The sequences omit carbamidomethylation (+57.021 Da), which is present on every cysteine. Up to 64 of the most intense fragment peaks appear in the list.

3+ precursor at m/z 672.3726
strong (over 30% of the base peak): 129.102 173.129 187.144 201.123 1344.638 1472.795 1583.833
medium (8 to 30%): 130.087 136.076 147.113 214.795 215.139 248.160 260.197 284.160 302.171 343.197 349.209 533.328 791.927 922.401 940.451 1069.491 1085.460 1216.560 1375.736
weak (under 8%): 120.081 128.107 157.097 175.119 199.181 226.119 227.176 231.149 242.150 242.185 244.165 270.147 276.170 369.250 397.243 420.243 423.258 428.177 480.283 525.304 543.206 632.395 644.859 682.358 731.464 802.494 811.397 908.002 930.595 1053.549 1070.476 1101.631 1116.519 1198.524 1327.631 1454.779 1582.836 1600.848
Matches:
1. TVTIQPSAGDDKAVVLATTK (0.99)
Modified residues: none
Calculated monoisotopic mass: 2014.0946 Da
Mass error: +0.7 ppm
Backbone bonds with an ion: 15 of 19
Protein: Ribosomal eL28/Mak16 domain-containing protein (LOC100823569, I1HH08)
Protein's organism: Brachypodium distachyon
Precursor neutral mass: 2014.096 Da
Residues whose order the peaks leave open: T1-V2, A8-D11
Assignments:
m/z 173.13: a2
m/z 1472.80: y15
m/z 129.10: y1-H2O
m/z 1583.83: y16-NH3
m/z 201.12: b2
m/z 187.14: int(TI-CO)
m/z 147.11: y1
m/z 302.17: b3
m/z 284.16: b3-H2O
m/z 215.14: int(TI)
m/z 343.20: int(TIQ)
m/z 130.09: y1-NH3
m/z 248.16: y2
m/z 1375.74: y14
m/z 349.21: y3
m/z 791.93: y16-H2O²⁺
m/z 533.33: y5
m/z 397.24: b4-H2O
m/z 242.15: int(IQ)
m/z 420.24: y4
m/z 908.00: y18²⁺
m/z 1600.85: y16
m/z 1454.78: y15-H2O
m/z 632.40: y6
m/z 428.18: int(PSAGD)
m/z 802.49: y8
m/z 731.46: y7
m/z 1582.84: y16-H2O
m/z 930.60: y9
m/z 525.30: b5-H2O
m/z 226.12: int(QP)
m/z 644.86: y13²⁺
m/z 543.21: int(PSAGDD)

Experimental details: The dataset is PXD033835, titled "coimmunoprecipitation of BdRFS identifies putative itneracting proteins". The sample was obtained from Brachypodium distachyon. The digest was prepared with trypsin. The instrument used was Q Exactive HF. Fragment peaks have been charge-reduced to 1+ wherever their charge could be determined.